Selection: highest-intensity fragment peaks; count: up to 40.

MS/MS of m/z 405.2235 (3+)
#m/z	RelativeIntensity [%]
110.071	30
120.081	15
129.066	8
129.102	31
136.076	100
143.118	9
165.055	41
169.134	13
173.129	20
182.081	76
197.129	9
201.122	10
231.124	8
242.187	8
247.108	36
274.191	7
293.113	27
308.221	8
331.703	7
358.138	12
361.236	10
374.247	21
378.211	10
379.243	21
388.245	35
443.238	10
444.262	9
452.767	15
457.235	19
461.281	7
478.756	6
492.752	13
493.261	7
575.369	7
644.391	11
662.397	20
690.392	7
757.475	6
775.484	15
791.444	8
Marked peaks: 182.081 [y1+] | 242.187 [b2+] | 379.243 [b3+] | 575.369 [b5+] | 662.397 [b6+] | 331.703 [b6++] | 775.484 [b7+] | 388.245 [b7++] | 452.767 [b8++] | 293.113 [y2-NH3+] | 361.236 [b3-H2O+] | 644.391 [b6-H2O+] | 757.475 [b7-H2O+] | 169.134 [int(PV-CO)] | 173.129 [int(SL-CO)] | 197.129 [int(PV)] | 201.122 [int(SL)] | 110.071 [immonium H] | 136.076 [immonium Y]
Candidates, best first:
1) IKHPVSLEQY	99%
Mods: none; Theoretical neutral mass: 1212.6503 Da; Matched intensity: 60%; Protein match: 26S proteasome non-ATPase regulatory subunit 8 (PSMD8, P48556); Species: Homo sapiens; Measured neutral mass: 1212.649 Da; Residues whose order the peaks leave open: I1-K2, P4-V5

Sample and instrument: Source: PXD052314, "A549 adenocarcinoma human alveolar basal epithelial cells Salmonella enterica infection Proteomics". Organisms in this study: Escherichia coli and Homo sapiens. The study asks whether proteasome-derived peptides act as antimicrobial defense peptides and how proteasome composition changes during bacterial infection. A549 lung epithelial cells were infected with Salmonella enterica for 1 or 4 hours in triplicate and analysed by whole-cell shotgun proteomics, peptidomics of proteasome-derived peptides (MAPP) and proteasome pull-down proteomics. The experiment did not involve protease digestion of the sample. The peptide ions were fragmented by HCD; the mass spectrometer was Orbitrap Exploris 480.